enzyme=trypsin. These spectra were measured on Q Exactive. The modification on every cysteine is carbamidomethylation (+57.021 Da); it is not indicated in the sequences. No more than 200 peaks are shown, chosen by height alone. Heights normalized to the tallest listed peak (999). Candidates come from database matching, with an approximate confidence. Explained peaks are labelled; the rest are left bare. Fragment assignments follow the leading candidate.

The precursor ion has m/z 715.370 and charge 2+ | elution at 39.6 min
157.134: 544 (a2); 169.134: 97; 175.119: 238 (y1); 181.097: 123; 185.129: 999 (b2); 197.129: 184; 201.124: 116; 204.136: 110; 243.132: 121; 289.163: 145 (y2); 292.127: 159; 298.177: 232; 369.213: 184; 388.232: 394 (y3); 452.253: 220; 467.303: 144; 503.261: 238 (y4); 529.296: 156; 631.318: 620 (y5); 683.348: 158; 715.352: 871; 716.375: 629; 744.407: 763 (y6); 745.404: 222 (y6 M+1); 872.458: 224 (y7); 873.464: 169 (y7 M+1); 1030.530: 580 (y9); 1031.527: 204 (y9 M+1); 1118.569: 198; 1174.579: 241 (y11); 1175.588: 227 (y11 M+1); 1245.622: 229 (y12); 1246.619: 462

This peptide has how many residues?
Peptide length = 14 residues.

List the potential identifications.
#1 IAAGSGTQIQDVNR (confidence 0.99)

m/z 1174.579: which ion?
It is y11 at m/z 1174.579: the last 11 residues (GSGTQIQDVNR), charge 1+.

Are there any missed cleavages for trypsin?
There are none.

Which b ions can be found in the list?
b2.